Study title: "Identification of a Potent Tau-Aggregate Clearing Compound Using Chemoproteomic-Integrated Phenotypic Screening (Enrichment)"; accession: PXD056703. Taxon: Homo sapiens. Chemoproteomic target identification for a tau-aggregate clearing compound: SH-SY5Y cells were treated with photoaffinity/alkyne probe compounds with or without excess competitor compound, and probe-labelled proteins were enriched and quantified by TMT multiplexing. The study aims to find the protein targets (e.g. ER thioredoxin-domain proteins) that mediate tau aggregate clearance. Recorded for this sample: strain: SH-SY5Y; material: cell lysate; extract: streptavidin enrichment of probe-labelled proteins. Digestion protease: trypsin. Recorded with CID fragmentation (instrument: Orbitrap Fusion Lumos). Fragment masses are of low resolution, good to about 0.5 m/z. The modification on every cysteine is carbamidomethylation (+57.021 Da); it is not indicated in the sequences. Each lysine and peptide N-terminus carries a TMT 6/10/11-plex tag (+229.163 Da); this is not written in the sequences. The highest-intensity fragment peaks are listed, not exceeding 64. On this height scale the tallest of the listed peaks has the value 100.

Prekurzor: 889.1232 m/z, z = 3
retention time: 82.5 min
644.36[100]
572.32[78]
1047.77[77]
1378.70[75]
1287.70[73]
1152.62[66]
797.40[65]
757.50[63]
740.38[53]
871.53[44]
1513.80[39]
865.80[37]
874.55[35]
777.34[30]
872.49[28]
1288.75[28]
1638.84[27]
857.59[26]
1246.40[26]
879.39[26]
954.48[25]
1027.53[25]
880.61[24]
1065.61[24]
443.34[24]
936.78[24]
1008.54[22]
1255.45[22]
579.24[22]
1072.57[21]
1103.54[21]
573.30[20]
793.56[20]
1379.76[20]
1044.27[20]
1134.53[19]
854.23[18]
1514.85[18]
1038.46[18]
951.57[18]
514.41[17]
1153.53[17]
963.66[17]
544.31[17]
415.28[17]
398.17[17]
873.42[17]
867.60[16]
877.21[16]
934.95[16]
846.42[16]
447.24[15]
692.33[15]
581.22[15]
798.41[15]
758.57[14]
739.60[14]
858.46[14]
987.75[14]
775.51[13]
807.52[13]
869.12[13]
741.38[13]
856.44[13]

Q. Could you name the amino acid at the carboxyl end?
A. Arginine, R.

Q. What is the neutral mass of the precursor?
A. Using (m/z − 1.00728) × 3, the mass is 2664.348 Da.

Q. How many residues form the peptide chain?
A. Number of residues: 25.

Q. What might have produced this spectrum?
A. GGVEPAGPGGGSPEPYHPTLGIYAR
Match confidence: confident

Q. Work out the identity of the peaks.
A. 415.28 a3, 443.34 b3, 514.41 y9(2+), 544.31 a4, 572.32 b4, 573.30 b4 13C, 579.24 y5, 644.36 y11(2+), 692.33 y6, 740.38 b6, 741.38 b6 13C, 757.50 y13(2+), 775.51 y7-H2O, 793.56 y7, 797.40 b7, 798.41 b7 13C, 934.95 y18(2+), 951.57 b9, 954.48 y19-H2O(2+), 963.66 y19(2+), 987.75 b19(2+), 1008.54 b10, 1027.53 y9, 1044.27 b20(2+), 1047.77 y21(2+), 1065.61 b11, 1072.57 b21(2+), 1152.62 b12, 1153.53 b12 13C, 1246.40 b24(2+), 1287.70 y11, 1288.75 y11 13C, 1378.70 b14, 1379.76 b14 13C, 1513.80 y13, 1514.85 y13 13C, 1638.84 b16

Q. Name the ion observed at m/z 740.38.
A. The peak at m/z 740.38 comes from b6, that is, the first 6 residues (GGVEPA), charge 1+.

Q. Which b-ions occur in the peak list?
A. b3, b4, b6, b7, b9, b10, b11, b12, b14, b16, b19, b20, b21 and b24.

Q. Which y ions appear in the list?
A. y5, y6, y7, y9, y11, y13, y18, y19 and y21.

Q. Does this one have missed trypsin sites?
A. No site was missed.